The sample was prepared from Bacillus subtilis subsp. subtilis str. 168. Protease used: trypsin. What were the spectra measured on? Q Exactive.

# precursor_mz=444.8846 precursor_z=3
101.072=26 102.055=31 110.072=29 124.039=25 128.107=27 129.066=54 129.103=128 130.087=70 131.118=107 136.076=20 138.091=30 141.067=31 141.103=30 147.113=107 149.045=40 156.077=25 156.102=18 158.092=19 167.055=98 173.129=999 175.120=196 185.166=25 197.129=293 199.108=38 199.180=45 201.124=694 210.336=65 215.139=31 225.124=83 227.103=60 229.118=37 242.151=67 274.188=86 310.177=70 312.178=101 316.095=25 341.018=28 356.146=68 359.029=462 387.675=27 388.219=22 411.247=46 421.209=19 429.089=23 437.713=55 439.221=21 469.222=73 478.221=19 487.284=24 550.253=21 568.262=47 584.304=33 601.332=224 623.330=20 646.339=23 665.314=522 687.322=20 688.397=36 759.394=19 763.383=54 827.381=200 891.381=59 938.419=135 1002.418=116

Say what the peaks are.
175.12 (y1); 312.18 (y2); 411.25 (y3); 687.32 (y5); 891.38 (y7); 201.12 (b2); 158.09 (y1-NH3); 623.33 (y5-CH4SO); 827.38 (y7-CH4SO); 1002.42 (y8-NH3); 173.13 (a2); 101.07 (imm Q); 102.06 (imm E); 110.07 (imm H)

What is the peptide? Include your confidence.
SLLQGM[+15.9949]EM[+15.9949]VHR
Certainty: confident, 99%

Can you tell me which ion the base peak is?
The ion a2 gives the peak at m/z 173.129; it corresponds to the first 2 residues (SL), charge 1+, minus CO.

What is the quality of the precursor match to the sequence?
A theoretical m/z of 444.8848 puts the error at -0.5 ppm.

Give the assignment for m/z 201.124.
The annotation at m/z 201.124 is b2, which stands for the first 2 residues (SL), charge 1+.

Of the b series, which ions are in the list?
b2.